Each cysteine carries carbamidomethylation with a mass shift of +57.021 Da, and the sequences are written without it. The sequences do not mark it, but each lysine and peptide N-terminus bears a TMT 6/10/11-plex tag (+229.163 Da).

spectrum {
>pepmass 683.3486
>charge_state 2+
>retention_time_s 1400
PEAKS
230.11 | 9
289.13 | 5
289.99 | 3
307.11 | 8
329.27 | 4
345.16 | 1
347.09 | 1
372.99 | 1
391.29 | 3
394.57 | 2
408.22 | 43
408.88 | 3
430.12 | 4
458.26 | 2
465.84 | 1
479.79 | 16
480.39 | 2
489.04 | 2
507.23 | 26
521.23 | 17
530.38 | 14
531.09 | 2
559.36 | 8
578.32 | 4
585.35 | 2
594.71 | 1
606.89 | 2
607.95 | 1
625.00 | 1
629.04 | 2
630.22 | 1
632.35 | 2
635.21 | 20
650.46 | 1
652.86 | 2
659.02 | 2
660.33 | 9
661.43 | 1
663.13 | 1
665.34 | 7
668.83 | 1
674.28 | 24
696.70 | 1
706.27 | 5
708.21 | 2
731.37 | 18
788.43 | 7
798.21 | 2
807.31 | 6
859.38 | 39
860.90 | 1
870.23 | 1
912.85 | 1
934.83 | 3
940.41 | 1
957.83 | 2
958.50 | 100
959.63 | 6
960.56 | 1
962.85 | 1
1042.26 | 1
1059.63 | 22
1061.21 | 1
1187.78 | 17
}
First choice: DLTTAGAVTQC - 99%
Modified residues: only the fixed ones | Elemental formula: C53[13C]4H97N14[15N]O21S | Calculated monoisotopic mass: 1364.6809 Da | Error: +1.3 ppm | Intensity explained: 73% | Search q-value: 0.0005 | Order taken from the database: D1-L2
Explained peaks: y2-18 = 289.13, y2 = 307.11, y3 = 408.22, b2 = 458.26, y4 = 507.23, b3 = 559.36, y5 = 578.32, y6 = 635.21, b4 = 660.33, b4+i = 661.43, prec-18^2 = 674.28, y7 = 706.27, b5 = 731.37, b6 = 788.43, y8 = 807.31, b7 = 859.38, b8 = 958.50, b8+i = 959.63, b9 = 1059.63, b10 = 1187.78

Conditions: Species listed for the study: Homo sapiens and Mus musculus. Sample conditions: material: sorted blood reticulocytes; method: TMT multiplexed, SPS-MS3 with FAIMS; fraction: BPRP fraction 11. Digestion enzyme: trypsin. Which fragmentation method? CID. Expect fragment mass errors of up to 0.5 m/z.